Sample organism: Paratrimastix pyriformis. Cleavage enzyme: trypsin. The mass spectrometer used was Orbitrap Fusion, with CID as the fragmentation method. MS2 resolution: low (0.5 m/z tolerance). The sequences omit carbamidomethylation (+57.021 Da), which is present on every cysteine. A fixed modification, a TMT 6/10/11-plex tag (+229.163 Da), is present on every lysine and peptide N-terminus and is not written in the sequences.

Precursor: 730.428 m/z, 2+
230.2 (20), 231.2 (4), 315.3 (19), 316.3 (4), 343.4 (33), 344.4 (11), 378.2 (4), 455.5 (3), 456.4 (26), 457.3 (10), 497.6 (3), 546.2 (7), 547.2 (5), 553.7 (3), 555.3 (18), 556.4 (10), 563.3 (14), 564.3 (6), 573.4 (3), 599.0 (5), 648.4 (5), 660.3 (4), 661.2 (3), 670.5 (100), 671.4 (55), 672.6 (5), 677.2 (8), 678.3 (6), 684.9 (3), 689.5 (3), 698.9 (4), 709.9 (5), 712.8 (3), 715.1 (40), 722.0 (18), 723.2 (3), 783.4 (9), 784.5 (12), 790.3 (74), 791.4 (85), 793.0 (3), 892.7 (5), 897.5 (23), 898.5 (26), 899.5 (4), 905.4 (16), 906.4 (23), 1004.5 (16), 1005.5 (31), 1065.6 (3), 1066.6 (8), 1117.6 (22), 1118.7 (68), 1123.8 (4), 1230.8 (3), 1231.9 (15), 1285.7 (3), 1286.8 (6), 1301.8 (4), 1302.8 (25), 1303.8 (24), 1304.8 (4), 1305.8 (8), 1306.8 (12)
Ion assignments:
563.3: y5
677.2: y6
790.3: y7
905.4: y8
1004.5: y9
1117.6: y10
343.4: b1
456.4: b2
555.3: b3
670.5: b4
783.4: b5
897.5: b6
1065.6: b8
1285.7: b10
378.2: y3-17
546.2: y5-17
660.3: y6-17
315.3: a1
457.3: b2+i
564.3: y5+i
671.4: b4+i
Candidate: ILVDINPAGYR (prob. 99%)
PTMs: only the fixed ones; Formula: C64[13C]4H111N16[15N]O18; Matched intensity: 47%; Cleavages seen: 8 of 10; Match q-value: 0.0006; Protein: Uncharacterized protein (PAPYR_8391, A0ABQ8UEX9); Protein's organism: Paratrimastix pyriformis; Neutral mass: 1458.841 Da; Residues whose order the peaks leave open: P7-A8, G9-Y10